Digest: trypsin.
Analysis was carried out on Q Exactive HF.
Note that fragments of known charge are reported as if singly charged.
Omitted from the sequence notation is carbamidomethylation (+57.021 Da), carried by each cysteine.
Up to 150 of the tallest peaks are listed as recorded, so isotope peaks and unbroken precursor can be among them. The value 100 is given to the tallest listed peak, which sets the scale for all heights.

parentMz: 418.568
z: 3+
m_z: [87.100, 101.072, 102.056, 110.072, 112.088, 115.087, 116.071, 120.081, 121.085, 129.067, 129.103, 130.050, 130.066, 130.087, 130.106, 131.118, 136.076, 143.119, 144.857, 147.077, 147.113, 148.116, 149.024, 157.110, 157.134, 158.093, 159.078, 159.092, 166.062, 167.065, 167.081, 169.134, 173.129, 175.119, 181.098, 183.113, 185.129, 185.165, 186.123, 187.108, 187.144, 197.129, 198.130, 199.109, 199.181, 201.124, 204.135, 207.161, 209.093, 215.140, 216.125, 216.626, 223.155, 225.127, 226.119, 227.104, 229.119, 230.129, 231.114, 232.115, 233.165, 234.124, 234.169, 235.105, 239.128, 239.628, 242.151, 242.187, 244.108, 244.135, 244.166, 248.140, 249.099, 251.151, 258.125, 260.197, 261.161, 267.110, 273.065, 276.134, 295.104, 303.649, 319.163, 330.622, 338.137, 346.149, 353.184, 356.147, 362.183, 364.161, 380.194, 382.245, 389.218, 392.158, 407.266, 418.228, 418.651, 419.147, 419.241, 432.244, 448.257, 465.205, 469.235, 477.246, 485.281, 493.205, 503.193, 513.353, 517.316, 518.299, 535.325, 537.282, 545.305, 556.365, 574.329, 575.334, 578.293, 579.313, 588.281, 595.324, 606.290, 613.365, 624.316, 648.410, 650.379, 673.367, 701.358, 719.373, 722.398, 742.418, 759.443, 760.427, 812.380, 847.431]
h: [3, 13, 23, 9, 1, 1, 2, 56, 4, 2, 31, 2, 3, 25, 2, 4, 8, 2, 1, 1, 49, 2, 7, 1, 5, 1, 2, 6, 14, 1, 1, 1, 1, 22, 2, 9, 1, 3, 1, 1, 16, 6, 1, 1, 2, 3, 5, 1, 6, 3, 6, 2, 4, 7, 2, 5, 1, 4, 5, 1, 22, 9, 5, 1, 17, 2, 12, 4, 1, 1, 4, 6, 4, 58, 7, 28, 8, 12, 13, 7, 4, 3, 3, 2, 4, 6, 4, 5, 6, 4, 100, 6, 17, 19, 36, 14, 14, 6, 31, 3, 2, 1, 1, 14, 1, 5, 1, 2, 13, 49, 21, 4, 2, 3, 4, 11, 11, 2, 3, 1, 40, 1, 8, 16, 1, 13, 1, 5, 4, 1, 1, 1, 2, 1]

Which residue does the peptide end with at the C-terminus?
Residue: lysine (K).

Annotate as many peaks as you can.
y1	147.113
y2	260.197
y3	407.266
y3++	204.135
y4	535.325
y5	648.410
b2	251.151
b3	380.194
b4	477.246
b4++	239.128
b5	606.290
b5++	303.649
b6	719.373
b7	847.431
y1-H2O	129.103
y1-NH3	130.087
y2-H2O	242.187
y4-H2O	517.316
y4-NH3	518.299
y6-H2O	759.443
y6-NH3	760.427
b3-H2O	362.183
b5-H2O	588.281
b6-H2O	701.358
a2	223.155
a5	578.293
EP-CO internal	199.109
EP-H2O internal	209.093
EP internal	227.104
FL-CO internal	233.165
LQ internal	242.151
QF-CO internal	248.140
HE-H2O internal	249.099
FL internal	261.161
HE internal	267.110
QF internal	276.134
EPE-H2O internal	338.137
HEP-H2O internal	346.149
EPE internal	356.147
HEP internal	364.161
LQF internal	389.218
HEPE internal	493.205
imm Q	101.072
imm E	102.056
imm H	110.072
imm F	120.081
imm F isotope	121.085
y1 isotope	148.116
FL-CO internal isotope	234.169
b4++ isotope	239.628

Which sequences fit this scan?
#1 IHEPELQFLK: secure